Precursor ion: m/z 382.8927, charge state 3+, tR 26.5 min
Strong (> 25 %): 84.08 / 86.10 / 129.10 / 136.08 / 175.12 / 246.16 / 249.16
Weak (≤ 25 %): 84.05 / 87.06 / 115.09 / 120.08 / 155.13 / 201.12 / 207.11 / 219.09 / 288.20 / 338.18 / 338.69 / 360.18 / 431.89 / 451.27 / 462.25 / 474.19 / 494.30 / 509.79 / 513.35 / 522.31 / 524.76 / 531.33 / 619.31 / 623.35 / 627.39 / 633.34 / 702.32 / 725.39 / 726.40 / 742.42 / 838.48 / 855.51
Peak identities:
* 84.08 = immonium K-NH3
* 86.10 = immonium L/I
* 87.06 = immonium N
* 136.08 = immonium Y
* 175.12 = y1
* 288.20 = y2
* 509.79 = y8++
* 513.35 = y4
* 627.39 = y5
* 725.39 = y6-NH3
* 742.42 = y6
* 838.48 = y7-NH3
* 855.51 = y7
Putative peptide: KYIDNPKLR
Reliability: 99%
Modified residues: none; Precursor error: +0.5 ppm; Matched intensity: 47%; Bonds covered: 7 of 8; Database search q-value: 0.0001; Source protein: ATP-dependent RNA helicase DDX1 (Ddx1, Q91VR5); Protein positions: 311-319; Protein's organism: Mus musculus; Neutral mass: 1145.656 Da

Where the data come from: The sample was obtained from Mus musculus. The sample: material: nuclear extract; extract: GFP-trap immunoprecipitate. Enzyme: trypsin. For these measurements the instrument was Q Exactive HF-X and fragmentation was done by HCD.